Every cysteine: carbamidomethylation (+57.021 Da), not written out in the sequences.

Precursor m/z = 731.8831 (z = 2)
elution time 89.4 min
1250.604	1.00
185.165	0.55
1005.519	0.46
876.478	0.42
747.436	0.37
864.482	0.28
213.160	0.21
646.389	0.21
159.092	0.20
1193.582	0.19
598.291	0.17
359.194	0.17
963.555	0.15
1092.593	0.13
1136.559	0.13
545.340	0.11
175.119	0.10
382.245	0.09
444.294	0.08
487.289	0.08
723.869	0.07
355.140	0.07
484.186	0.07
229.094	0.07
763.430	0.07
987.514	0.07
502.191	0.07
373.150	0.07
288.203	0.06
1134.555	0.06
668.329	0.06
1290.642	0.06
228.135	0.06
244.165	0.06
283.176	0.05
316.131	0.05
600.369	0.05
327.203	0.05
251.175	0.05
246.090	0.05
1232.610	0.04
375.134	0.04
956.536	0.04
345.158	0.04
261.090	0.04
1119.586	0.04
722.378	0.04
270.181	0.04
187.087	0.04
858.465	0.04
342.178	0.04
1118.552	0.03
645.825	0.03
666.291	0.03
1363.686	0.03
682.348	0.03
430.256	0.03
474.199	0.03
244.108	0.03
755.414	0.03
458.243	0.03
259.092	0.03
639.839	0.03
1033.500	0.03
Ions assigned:
  175.12 y1
  288.20 y2
  444.29 y4
  545.34 y5
  646.39 y6
  747.44 y7
  876.48 y8
  1005.52 y9
  1136.56 y10
  1193.58 y11
  1250.60 y12
  1363.69 y13
  682.35 y13(2+)
  213.16 b2
  270.18 b3
  327.20 b4
  458.24 b5
  858.47 y8-H2O
  987.51 y9-H2O
  1118.55 y10-H2O
  185.17 a2
  228.14 LGG internal
  246.09 GGM internal
  259.09 EE internal
  261.09 ME internal
  375.13 GGME internal
First choice: VLGGMEETTTGVIR
Match confidence: secure
Not ruled out: none found
PTMs: none
Calculated mass: 1461.7497 Da
Precursor error: +1.3 ppm
Intensity explained: 62%
From protein: Adenosylhomocysteinase (ahcY, O67240)
Position in protein: 144-157
Species: Aquifex aeolicus
Precursor neutral mass: 1461.752 Da
Order taken from the database: G11-V12
Probably mixed in: EGWEVTYLKPDK (2+, m/z 732.87): y3 359.19, b3 373.15, y4 487.29, b4 502.19, y5 600.37, y6 763.43, y7 864.48, y8 963.56, y9 1092.59

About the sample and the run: The origin of the sample is Aquifex aeolicus. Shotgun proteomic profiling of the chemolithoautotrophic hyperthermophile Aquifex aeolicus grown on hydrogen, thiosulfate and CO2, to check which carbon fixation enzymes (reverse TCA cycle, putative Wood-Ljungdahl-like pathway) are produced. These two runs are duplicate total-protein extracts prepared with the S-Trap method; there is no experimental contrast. Recorded for this sample: strain: VF5; material: cells; medium: SME mineral medium with thiosulfate under H2/CO2; time: late exponential phase; extract: total protein extract (5% SDS), S-Trap digestion. Proteins were digested with trypsin. Mass spectrometer: Q Exactive. Fragmentation method: HCD.